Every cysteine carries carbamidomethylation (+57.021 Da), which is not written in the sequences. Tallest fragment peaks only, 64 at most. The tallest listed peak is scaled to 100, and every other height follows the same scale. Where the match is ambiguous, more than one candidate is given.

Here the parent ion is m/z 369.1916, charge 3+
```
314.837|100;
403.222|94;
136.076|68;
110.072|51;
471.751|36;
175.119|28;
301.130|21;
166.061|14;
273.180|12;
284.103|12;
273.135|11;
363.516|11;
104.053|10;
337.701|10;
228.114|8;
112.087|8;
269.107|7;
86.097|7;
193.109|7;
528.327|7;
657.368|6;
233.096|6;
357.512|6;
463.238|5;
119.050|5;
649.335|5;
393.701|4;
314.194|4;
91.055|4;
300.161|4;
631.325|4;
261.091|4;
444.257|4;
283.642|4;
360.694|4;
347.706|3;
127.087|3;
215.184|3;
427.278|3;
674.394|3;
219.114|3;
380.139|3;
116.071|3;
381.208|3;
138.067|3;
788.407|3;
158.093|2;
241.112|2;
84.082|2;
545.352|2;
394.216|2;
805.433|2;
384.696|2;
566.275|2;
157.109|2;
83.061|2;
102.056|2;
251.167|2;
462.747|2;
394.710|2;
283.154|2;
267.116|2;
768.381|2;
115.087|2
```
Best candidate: YHMETIRR (confidence 99%)
Mods: none | Chemical formula: C47H76N16O13S | Calculated monoisotopic mass: 1104.5498 Da | Mass error: +2.8 ppm | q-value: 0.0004 | Source protein: Putative Oligoendopeptidase F (NITINOP_3281, A0A0S4KY07) | Position in protein: 145-152 | Species: Candidatus Nitrospira
Peaks accounted for:
86.097 immonium L/I
102.056 immonium E
104.053 immonium M
110.072 immonium H
112.087 immonium R-17
136.076 immonium Y
157.109 y1-18
158.093 y1-17
175.119 y1
233.096 int. ME-28
241.112 int. HM-28
261.091 int. ME
269.107 int. HM
273.135 a2
273.180 y4(2+)
301.130 b2
314.194 y2-17
314.837 y7(3+)
337.701 y5(2+)
363.516 prec-17(3+)
394.216 y6-18(2+)
394.710 y6-17(2+)
403.222 y6(2+)
427.278 y3-17
462.747 y7-18(2+)
463.238 y7-17(2+)
471.751 y7(2+)
528.327 y4-17
545.352 y4
657.368 y5-17
674.394 y5
788.407 y6-17
805.433 y6

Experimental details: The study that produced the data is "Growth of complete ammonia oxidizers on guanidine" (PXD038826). Origin (species): Candidatus Nitrospira inopinata. Cleaved with trypsin. Precursors were fragmented using HCD; instrument: Q Exactive HF.